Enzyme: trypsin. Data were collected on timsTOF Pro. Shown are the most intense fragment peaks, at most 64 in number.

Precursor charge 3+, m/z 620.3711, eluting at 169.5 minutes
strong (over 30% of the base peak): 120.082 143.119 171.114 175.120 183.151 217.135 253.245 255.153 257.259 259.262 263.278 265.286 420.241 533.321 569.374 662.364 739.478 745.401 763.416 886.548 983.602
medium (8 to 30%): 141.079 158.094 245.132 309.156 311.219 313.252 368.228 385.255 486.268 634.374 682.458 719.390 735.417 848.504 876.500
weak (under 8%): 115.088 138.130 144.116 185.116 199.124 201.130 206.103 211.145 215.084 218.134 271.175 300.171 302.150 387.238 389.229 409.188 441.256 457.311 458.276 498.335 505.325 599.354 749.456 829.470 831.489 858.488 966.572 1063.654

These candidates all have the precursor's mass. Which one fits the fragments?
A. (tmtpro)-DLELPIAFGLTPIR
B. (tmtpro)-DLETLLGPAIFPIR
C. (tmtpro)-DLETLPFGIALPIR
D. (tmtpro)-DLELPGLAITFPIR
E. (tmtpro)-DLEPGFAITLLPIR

Option C, (tmtpro)-DLETLPFGIALPIR. Matched ions (b and y): 5 for A, 8 for B, 13 for C, 5 for D and 6 for E.

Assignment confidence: 0.99
Identified fragments: 120.082 = immonium F; 143.119 = int GI-CO; 158.094 = y1-NH3; 171.114 = int GI; 175.120 = y1; 211.145 = int LP; 271.175 = y2-NH3; 302.150 = int PFG; 368.228 = y3-NH3; 385.255 = y3; 420.241 = b1; 486.268 = int PFGIA; 498.335 = y4; 505.325 = a2; 533.321 = b2; 569.374 = y5; 599.354 = int PFGIAL; 634.374 = a3; 662.364 = b3; 682.458 = y6; 735.417 = a4; 739.478 = y7; 745.401 = b4-H2O; 763.416 = b4; 848.504 = a5; 858.488 = b5-H2O; 876.500 = b5; 886.548 = y8; 966.572 = y9-NH3; 983.602 = y9